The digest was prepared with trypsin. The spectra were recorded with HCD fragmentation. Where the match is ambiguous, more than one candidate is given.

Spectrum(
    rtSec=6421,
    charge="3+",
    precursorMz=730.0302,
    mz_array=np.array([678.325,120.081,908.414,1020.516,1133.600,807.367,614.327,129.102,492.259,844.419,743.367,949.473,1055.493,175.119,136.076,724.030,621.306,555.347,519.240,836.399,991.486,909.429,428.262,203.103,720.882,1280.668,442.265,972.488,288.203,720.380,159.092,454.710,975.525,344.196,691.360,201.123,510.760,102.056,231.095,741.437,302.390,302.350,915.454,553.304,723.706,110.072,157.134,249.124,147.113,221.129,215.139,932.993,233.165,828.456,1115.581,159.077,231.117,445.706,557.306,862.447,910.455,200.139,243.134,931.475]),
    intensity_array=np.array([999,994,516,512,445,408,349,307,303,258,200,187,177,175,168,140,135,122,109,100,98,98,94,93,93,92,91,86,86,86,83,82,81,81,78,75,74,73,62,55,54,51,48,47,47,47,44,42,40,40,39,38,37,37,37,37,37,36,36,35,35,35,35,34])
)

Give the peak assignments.
175.119 [y1], 288.203 [y2], 492.259 [y4], 621.306 [y5], 678.325 [y6], 807.367 [y7], 908.414 [y8], 454.710 [y8²⁺], 1055.493 [y9], 159.077 [b2], 836.399 [b7], 949.473 [b8], 1020.516 [b9], 510.760 [b9²⁺], 1133.600 [b10], 1280.668 [b11], 691.360 [b12²⁺], 428.262 [y4-CH4SO], 557.306 [y5-CH4SO], 614.327 [y6-CH4SO], 743.367 [y7-CH4SO], 844.419 [y8-CH4SO], 445.706 [y8-H2O²⁺], 991.486 [y9-CH4SO], 519.240 [y9-H2O²⁺], 931.475 [b8-H2O], 1115.581 [b10-H2O], 724.030 [precursor-H2O³⁺], 215.139 [internal EL-CO], 221.129 [internal FT-CO], 243.134 [internal EL], 249.124 [internal FT], 442.265 [internal KELA], 102.056 [imm. E], 120.081 [imm. F], 159.092 [imm. W]

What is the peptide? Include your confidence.
ASFSWKELALFTEGEGM[Oxidation]LR (prob. 99%)

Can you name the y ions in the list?
y1, y2, y4, y5, y6, y7, y8 and y9.

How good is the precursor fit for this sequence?
The computed m/z is 730.0296; the error is therefore +0.8 ppm.

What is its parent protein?
Peroxisomal acyl-coenzyme A oxidase 3 (ACOX3, O15254), residues 28 to 46.